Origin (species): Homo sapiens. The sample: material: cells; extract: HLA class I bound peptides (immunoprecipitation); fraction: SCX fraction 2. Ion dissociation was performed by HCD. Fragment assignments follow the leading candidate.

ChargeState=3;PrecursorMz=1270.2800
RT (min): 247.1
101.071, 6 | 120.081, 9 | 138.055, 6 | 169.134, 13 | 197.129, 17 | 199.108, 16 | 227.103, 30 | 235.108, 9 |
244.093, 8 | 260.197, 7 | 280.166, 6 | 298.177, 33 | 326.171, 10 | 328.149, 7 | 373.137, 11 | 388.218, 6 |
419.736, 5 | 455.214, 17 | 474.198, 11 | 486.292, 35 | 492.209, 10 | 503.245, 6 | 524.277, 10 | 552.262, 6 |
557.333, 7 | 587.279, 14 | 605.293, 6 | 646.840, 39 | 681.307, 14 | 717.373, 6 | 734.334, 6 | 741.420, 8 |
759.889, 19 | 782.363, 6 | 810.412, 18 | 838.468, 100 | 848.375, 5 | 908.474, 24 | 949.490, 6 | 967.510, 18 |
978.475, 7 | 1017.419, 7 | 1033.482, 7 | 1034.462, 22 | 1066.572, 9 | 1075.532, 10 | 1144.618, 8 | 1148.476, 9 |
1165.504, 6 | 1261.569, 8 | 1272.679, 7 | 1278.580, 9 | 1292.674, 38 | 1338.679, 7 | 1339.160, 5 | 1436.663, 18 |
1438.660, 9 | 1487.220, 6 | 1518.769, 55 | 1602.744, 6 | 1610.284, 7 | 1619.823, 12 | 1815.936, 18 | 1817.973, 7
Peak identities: y2 +LK 260.20 | y4 +PE 486.29 | y5 +A 557.33 | y7 +PS 741.42 | y8 +P 838.47 | y8²⁺ 419.74 | y9 +E 967.51 | y10 +V 1066.57 | y12 +PE 1292.67 | y12²⁺ 646.84 | y14 +PE 1518.77 | y14²⁺ 759.89 | y15 +T 1619.82 | y15²⁺ 810.41 | y17 +PV 1815.94 | y17²⁺ 908.47 | b4 492.21 | b5 +L 605.29 | b6 +E 734.33 | b7 +N 848.38 | b8 +W 1034.46 | b9 +M 1165.50 | b10 +L 1278.58 | y9-H2O 949.49 | b4-H2O 474.20 | b5-H2O 587.28 | b8-NH3 1017.42 | b9-NH3 1148.48 | b10-NH3 1261.57 | b13-H2O 1602.74 | a2 235.11 | PV-CO internal 169.13 | PV internal 197.13 | TP internal 199.11 | EP internal 227.10 | EN internal 244.09 | PVT-H2O internal 280.17 | PVT internal 298.18 | EPV internal 326.17 | TPE internal 328.15 | NEE internal 373.14 | EEPV internal 455.21 | PEPEVE internal 681.31 | immonium Q 101.07 | immonium F 120.08
Peptide: DFQTLENWMLQTLNEEPVTPEPEVEPPSAPELK with an M+1 precursor
P(correct): 0.70
Other candidates: DFQTLENWMLQTLN[Deamidated]EEPVTPEPEVEPPSAPELK (prob. 0.10); DFQTLENWMLQ[Deamidated]TLNEEPVTPEPEVEPPSAPELK (prob. 0.05)
Protein match: Thioredoxin domain-containing protein 5 (TXNDC5, Q8NBS9) | Measured neutral mass: 3807.818 Da (M+1 peak)